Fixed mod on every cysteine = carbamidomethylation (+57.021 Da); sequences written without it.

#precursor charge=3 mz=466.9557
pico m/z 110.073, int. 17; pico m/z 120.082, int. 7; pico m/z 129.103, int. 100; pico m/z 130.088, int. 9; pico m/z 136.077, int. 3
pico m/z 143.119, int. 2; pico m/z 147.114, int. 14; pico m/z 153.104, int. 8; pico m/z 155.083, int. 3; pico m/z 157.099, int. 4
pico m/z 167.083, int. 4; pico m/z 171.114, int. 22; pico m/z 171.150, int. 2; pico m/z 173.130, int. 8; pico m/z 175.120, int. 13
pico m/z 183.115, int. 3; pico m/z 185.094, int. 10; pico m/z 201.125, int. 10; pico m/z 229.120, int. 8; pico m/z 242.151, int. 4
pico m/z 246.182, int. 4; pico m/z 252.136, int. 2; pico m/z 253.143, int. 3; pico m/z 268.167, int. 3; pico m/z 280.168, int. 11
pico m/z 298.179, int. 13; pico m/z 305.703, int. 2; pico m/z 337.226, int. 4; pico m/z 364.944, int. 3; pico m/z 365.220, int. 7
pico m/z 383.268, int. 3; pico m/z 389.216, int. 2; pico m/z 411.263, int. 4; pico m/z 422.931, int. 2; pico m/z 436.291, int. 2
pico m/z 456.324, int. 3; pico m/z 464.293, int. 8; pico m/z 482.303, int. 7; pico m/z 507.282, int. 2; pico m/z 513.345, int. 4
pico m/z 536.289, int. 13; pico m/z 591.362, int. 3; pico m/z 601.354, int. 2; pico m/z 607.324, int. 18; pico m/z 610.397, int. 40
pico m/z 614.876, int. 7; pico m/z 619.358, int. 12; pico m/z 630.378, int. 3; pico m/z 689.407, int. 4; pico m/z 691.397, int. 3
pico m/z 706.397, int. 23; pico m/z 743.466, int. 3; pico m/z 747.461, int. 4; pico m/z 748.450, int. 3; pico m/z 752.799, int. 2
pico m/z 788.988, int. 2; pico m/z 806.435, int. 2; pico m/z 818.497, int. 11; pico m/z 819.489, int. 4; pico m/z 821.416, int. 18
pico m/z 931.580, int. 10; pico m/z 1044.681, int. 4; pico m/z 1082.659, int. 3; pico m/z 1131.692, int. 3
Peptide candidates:
#1 [Acetyl]-KPSLLAHPGPLVK | secure
Modifications: acetylation on the N-terminus | Molecular formula: C66H111N17O16 | Calculated mass: 1397.8395 Da | Precursor mass error: +4.1 ppm | Intensity explained: 60% | Cleavages seen: 11 of 12 | Observed mass: 1397.845 Da | Order not fixed by the main ion series: P10-L11
Peak identities:
* 147.11 = y1
* 246.18 = y2
* 456.32 = y4
* 513.35 = y5
* 610.40 = y6
* 305.70 = y6^2+
* 747.46 = y7
* 818.50 = y8
* 931.58 = y9
* 1044.68 = y10
* 1131.69 = y11
* 614.88 = y12^2+
* 171.11 = b1
* 268.17 = b2
* 129.10 = y1-H2O
* 130.09 = y1-NH3
* 143.12 = a1
* 252.14 = internal PGP
* 280.17 = internal PSL-H2O
* 298.18 = internal PSL
* 365.22 = internal PGPL
* 411.26 = internal PSLL
* 464.29 = internal PGPLV
* 482.30 = internal PSLLA
* 619.36 = internal PSLLAH
* 110.07 = immonium H

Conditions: Sample source (organism): Homo sapiens. The proteins had been digested by trypsin. Peptide fragmentation: HCD.